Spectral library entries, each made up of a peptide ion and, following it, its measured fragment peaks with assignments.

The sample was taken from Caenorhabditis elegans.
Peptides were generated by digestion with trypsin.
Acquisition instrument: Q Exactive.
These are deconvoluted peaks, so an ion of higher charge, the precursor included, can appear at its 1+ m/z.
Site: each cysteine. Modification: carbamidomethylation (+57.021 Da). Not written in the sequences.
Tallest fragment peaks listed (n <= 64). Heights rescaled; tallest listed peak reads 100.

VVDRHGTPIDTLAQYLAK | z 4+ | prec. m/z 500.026
147.11	7	y1
161.38	6	?
171.15	9	a2
172.99	5	?
173.13	12	?
183.15	9	?
200.10	14	internal AQ
218.15	15	y2
264.03	5	?
272.65	6	?
288.77	6	?
326.17	19	internal PID
331.23	7	y3
361.20	5	?
363.17	10	internal AQY
409.20	7	?
443.42	7	?
474.28	17	?
488.27	6	b9^2
494.30	36	y4
536.78	17	b10-H2O^2
588.30	14	?
596.31	33	b11^2
600.29	8	?
605.33	9	y5-NH3
622.36	9	y5
693.39	58	y6
747.39	9	b7-H2O
765.40	44	b7
939.60	9	?
993.69	8	?
1090.57	100	b10
1107.21	7	?
1173.60	62	b11-H2O
Assignment confidence: confident, 99%

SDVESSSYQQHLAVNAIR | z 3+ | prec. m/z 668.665
152.06	86	?
153.04	7	?
157.06	15	?
159.09	3	?
167.06	2	?
170.09	2	?
175.07	10	a2
175.12	20	y1
176.11	8	?
187.11	10	?
201.12	12	internal VE-CO
203.07	28	b2
221.13	6	?
229.12	13	internal VE
237.12	4	?
249.12	3	?
256.13	4	?
274.14	3	a3
302.13	23	b3
306.05	7	?
312.05	4	?
345.16	3	?
355.07	9	?
357.07	3	?
359.03	47	?
361.03	25	?
363.17	3	?
379.16	3	internal SYQ
429.09	3	?
431.09	4	?
431.18	5	b4
469.21	2	?
473.28	9	y4
504.73	7	?
560.28	8	?
572.35	9	y5
594.31	3	?
612.30	3	?
643.39	28	y6
660.30	2	?
700.38	12	y12^2
734.32	2	?
743.89	16	y13^2
756.47	22	y7
779.88	2	?
841.39	13	?
847.39	2	?
893.54	28	y8
901.46	8	y16^2
909.43	3	?
931.42	3	?
1021.59	14	y9
1023.49	5	?
1024.47	2	?
1087.48	4	?
1132.63	4	y10-NH3
1149.66	6	y10
1236.56	9	?
1312.71	11	y11
1336.64	25	?
1555.79	6	y14-H2O
1573.81	100	y14
1684.84	29	y15-H2O
1702.85	58	y15
Assignment confidence: confident, 99%

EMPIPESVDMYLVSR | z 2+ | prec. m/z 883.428
159.09	1	?
175.12	2	y1
183.15	27	internal PI-CO
185.09	3	?
199.11	2	internal PE-CO
211.14	4	internal PI
227.10	3	internal PE
233.09	6	a2
243.08	1	b2-H2O
261.09	11	b2
324.23	1	?
332.12	1	?
340.13	1	b3-H2O
350.13	3	?
358.14	4	b3
387.17	1	?
453.22	1	b4-H2O
471.23	1	b4
635.25	1	?
639.31	1	y11-H2O^2
677.29	1	?
768.41	11	y6
859.48	1	?
930.52	1	?
1001.55	2	?
1069.54	12	y9
1072.58	3	?
1117.88	1	?
1165.55	1	?
1173.64	3	?
1198.58	2	y10
1234.65	1	?
1235.61	1	?
1286.73	3	?
1295.63	100	y11
1297.63	3	?
1408.71	1	y12
1505.77	3	y13
1506.76	2	?
Assignment confidence: confident, 99%